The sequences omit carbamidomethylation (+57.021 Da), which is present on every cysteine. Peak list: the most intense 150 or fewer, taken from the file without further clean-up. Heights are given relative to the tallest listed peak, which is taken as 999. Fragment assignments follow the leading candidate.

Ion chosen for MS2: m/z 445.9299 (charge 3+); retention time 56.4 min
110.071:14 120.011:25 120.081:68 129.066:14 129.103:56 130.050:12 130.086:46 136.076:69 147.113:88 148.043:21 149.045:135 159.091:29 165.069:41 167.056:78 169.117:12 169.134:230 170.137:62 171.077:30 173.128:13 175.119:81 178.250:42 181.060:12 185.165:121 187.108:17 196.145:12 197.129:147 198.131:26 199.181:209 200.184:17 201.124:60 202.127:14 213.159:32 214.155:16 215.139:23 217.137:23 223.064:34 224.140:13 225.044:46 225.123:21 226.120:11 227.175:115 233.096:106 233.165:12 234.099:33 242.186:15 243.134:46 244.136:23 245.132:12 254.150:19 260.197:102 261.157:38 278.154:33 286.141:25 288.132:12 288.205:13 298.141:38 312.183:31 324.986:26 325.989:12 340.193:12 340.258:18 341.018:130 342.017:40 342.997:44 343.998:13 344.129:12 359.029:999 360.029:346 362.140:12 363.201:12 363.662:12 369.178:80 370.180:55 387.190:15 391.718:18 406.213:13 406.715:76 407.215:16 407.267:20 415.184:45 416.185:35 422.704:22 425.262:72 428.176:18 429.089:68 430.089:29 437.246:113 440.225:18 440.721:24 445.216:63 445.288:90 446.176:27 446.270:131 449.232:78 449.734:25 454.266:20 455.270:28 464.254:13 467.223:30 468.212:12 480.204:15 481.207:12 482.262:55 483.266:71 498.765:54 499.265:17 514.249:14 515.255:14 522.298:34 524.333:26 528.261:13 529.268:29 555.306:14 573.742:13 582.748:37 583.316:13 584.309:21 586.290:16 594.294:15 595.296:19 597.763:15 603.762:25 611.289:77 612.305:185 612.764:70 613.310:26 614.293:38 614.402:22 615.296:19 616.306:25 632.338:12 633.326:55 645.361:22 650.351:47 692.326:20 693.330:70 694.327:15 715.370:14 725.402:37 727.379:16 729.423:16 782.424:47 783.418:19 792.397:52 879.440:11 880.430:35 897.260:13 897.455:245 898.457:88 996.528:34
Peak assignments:
175.12 y(1)
312.18 y(2)
425.26 y(3)
524.33 y(4)
725.40 y(6)
363.20 y(6)²⁺
782.42 y(7)
391.72 y(7)²⁺
897.46 y(8)
449.23 y(8)²⁺
996.53 y(9)
498.77 y(9)²⁺
555.31 y(10)²⁺
227.18 b(2)
340.26 b(3)
879.44 y(8)-H2O
880.43 y(8)-NH3
440.23 y(8)-H2O²⁺
440.72 y(8)-NH3²⁺
199.18 a(2)
110.07 imm. H
200.18 a(2) M+1
449.73 y(8)²⁺ M+1
499.27 y(9)²⁺ M+1
898.46 y(8) M+1
Potential peptides:
1. LLLVDGNSVIHR (confidence 0.99)
Mods: none | Formula: C59H102N18O17 | Precursor mass error: +0.6 ppm | Intensity explained: 18% | Observed mass: 1334.768 Da | Order taken from the database: N7-S8

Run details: Material from Moorella thermoacetica ATCC 39073 was analysed. Conditions of this sample: strain: ATCC 39073. Proteins were cut into peptides with trypsin. Measured on Orbitrap Fusion Lumos (HCD).